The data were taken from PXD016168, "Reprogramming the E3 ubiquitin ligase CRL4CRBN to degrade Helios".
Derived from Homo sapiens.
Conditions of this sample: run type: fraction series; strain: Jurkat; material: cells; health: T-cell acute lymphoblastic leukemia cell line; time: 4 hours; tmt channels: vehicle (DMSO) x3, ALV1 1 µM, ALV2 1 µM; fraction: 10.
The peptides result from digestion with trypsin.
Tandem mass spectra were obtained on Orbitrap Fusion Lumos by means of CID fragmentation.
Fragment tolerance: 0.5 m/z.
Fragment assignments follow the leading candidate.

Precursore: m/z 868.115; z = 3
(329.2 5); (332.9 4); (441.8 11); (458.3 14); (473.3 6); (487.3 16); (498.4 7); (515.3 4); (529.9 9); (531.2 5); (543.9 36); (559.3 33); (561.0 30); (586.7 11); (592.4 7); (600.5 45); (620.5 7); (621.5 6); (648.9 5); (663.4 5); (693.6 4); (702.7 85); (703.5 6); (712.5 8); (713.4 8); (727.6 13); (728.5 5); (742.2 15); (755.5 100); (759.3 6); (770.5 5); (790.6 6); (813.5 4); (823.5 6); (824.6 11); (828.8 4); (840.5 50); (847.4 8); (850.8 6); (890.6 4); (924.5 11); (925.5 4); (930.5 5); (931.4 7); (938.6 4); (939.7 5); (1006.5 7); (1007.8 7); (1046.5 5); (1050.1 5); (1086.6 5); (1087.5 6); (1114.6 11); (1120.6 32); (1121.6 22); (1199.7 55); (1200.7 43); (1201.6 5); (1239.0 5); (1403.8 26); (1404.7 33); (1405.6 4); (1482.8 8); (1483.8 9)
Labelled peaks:
702.7,y10++
1199.7,b8
600.5,b8++
1200.7,b8 iso1
543.9,b7++
1120.6,y8
561.0,y8++
1403.8,y10
1121.6,y8 iso1
487.3,y2-H2O or b6++
742.2,b10++
458.3,b2
924.5,y6
1483.8,b10 iso1
1482.8,b10
592.4,y3
823.5,y5
790.6,b11++
648.9,b9++
663.4,y4
1086.6,b7
925.5,y6 iso1
813.5,b5
890.6,b13++
Shortlist: {"[+229.1629]-LDHSMC[+57.0215]IIPWPVTC[+57.0215]ASEK[+229.1629]": "99%"}
PTMs: a TMT 6/10/11-plex tag on the N-terminus, carbamidomethylation on C6, carbamidomethylation on C14 and a TMT 6/10/11-plex tag on K18
Neutral mass: 2601.323 Da
Order not shown by the fragments: L1-D2, H3-M5, C6-I7, S16-K18